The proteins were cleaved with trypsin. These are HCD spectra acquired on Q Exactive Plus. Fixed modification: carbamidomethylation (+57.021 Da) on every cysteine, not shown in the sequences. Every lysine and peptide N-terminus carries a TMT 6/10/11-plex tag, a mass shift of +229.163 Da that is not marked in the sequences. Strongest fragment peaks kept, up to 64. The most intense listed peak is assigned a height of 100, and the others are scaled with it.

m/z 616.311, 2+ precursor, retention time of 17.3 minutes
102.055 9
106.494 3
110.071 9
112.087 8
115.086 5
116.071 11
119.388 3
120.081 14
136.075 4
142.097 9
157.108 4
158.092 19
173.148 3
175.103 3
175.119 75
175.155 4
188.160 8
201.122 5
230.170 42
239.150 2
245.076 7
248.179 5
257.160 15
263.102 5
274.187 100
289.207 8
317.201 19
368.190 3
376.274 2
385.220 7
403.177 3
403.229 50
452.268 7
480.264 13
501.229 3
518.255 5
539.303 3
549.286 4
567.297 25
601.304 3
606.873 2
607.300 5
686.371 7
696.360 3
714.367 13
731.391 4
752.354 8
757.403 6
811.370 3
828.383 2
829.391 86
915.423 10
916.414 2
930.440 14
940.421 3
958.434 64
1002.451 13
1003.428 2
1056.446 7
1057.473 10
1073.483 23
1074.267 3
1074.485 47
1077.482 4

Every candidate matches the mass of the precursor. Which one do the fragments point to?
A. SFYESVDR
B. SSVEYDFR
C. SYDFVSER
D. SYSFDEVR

SYSFDEVR (D). The b and y ion matches total 3 for A, 4 for B, 5 for C and 12 for D.

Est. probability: 0.99
Fragment matches: Imm-E at 102.055, Imm-R-NH3 at 112.087, Imm-F at 120.081, Imm-Y at 136.075, y1-H2O at 157.108, y1-NH3 at 158.092, y1 at 175.119, cleaved tag at 230.170, internal-DE at 245.076, y2-NH3 at 257.160, internal-FD at 263.102, y2 at 274.187, a1 at 289.207, b1 at 317.201, y3-H2O at 385.220, y3 at 403.229, a2 at 452.268, b2 at 480.264, y4-NH3 at 501.229, y4 at 518.255, a3 at 539.303, b3-H2O at 549.286, b3 at 567.297, precursor-H2O++ at 607.300, a4 at 686.371, b4-H2O at 696.360, b4 at 714.367, y6 at 752.354, b5 at 829.391, y7 at 915.423, a6 at 930.440, b6-H2O at 940.421, b6 at 958.434